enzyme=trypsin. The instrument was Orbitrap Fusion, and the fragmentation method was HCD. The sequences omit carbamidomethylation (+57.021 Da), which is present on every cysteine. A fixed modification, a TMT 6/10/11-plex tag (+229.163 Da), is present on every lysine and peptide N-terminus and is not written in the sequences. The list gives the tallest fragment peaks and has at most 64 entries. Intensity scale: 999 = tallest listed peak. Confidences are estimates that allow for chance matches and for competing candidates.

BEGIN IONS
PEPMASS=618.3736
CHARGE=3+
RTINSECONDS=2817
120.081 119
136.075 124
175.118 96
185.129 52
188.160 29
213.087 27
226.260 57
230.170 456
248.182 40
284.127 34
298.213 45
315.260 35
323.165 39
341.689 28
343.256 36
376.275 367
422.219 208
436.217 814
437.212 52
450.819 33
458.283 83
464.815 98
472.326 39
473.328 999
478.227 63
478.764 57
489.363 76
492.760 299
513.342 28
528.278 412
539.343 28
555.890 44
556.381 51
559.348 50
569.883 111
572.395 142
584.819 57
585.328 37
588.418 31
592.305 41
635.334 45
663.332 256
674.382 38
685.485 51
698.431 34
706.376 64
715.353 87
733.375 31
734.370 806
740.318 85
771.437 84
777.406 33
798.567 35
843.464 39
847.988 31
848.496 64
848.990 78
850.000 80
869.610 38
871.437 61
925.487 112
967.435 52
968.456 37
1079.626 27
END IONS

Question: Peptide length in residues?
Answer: Its length is 13 residues.

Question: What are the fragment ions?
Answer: y1 +K 376.275, y2 +P 473.328, y3 +V 572.395, y4 +L 685.485, y5 +L 798.567, y6 +A 869.610, b4 663.332, b5 +A 734.370, b6 +H 871.437, b6++ 436.217, b7++ +L 492.760, b8++ +A 528.278, b9++ +L 584.819, a4 635.334, a5 706.376, int(LA) 185.129, int(LAL) 298.213, cleaved tag 230.170

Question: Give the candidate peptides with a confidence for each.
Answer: CTTAAHLALLVPK (confident)

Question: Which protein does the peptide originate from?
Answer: Solute carrier family 12 member 4 (SLC12A4, Q9UP95), residues 817 to 829.